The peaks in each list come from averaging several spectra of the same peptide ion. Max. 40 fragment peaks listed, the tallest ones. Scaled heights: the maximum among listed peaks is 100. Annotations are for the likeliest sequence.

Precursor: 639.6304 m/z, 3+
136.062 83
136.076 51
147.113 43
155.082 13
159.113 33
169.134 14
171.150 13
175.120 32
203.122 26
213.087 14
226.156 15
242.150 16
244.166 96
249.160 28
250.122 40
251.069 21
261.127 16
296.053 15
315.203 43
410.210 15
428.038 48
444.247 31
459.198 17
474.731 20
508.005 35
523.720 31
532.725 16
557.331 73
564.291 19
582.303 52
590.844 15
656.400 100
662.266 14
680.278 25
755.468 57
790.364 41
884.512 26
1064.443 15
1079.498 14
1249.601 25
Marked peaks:
  147.113 y1
  244.166 y2
  315.203 y3
  444.247 y4
  557.331 y5
  656.400 y6
  755.468 y7
  884.512 y8
  226.156 y2-H2O
  680.278 b6-H3PO4
  1064.443 b10-H3PO4
  532.725 b10-H3PO4(2+)
  155.082 internal-PG
Suggested sequence: S[Phospho]VSRST[Phospho]PGTEVVLEAPK
Certainty: 30%
Could also be: SVS[Phospho]RST[Phospho]PGTEVVLEAPK, 15%; SVSRS[Phospho]T[Phospho]PGTEVVLEAPK, 15%; S[Phospho]VSRS[Phospho]TPGTEVVLEAPK, 15%
Positional isomers that this scan does not fully resolve.

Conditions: Organism: Escherichia coli. Tandem mass spectra were obtained by HCD.